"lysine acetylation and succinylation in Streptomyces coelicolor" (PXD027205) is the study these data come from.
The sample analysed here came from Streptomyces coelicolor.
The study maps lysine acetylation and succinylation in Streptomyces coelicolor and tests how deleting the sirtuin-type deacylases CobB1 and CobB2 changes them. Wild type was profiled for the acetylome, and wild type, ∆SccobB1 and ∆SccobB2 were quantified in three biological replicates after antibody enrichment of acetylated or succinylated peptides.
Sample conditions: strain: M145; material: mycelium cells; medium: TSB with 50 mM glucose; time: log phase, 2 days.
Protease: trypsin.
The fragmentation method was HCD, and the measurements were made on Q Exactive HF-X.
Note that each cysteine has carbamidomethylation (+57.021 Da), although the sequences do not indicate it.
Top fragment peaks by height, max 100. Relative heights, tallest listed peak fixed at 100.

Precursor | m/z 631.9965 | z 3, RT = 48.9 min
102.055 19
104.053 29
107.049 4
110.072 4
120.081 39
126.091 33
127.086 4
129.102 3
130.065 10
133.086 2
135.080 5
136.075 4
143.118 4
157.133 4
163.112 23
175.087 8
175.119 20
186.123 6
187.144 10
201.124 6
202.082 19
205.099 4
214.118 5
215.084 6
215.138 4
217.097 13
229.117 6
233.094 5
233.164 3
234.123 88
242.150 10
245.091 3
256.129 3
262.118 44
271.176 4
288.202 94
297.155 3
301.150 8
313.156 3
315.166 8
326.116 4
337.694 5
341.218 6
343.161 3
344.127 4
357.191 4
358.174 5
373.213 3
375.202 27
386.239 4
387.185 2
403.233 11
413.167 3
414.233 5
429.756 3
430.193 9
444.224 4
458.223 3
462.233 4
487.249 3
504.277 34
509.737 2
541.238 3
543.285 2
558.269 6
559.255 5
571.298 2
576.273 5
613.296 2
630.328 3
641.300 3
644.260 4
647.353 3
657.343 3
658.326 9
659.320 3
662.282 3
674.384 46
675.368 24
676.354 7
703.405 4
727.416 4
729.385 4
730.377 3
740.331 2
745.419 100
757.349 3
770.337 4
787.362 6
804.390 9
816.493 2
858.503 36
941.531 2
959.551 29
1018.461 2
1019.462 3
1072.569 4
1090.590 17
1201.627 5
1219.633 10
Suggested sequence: NFISNVEMTLAK[Acetyl]TDLR
Certainty: very high
Molecular formula: C82H136N22O27S
Calculated monoisotopic mass: 1892.9666 Da
Intensity explained: 80%
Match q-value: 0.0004
Order taken from the database: N1-F2
Identified fragments:
  102.055 imm E
  104.053 imm M
  120.081 imm F
  126.091 imm K(ac)-NH3
  143.118 imm K(ac)
  175.119 y1+
  186.123 internal-NV-CO
  187.144 internal-TL-CO
  201.124 internal-IS
  202.082 internal-SN
  205.099 internal-MT-CO
  214.118 internal-NV
  215.084 internal-MT-H2O
  215.138 internal-TL
  229.117 internal-VE
  233.094 internal-MT
  234.123 a2+
  242.150 internal-AK[Acetyl]
  245.091 b2-NH3+
  262.118 b2+
  271.176 y2-NH3+
  288.202 y2+
  297.155 internal-ISN-H2O
  301.150 internal-SNV
  315.166 internal-ISN
  337.694 y5++
  343.161 internal-NVE
  357.191 b3-H2O+
  358.174 b3-NH3+
  373.213 y6++
  375.202 b3+
  387.185 internal-K[Acetyl]TD
  403.233 y3+
  414.233 internal-ISNV
  429.756 y7++
  430.193 internal-SNVE
  444.224 b4-H2O+
  458.223 internal-AK[Acetyl]TD
  462.233 b4+
  487.249 y4-NH3+
  504.277 y4+
  558.269 b5-H2O+
  559.255 b5-NH3+
  576.273 b5+
  674.384 y5+
  745.419 y6+
  787.362 b7-NH3+
  804.390 b7+
  858.503 y7+
  941.531 y8-H2O+
  959.551 y8+
  1018.461 b9-H2O+
  1090.590 y9+
  1201.627 y10-H2O+
  1219.633 y10+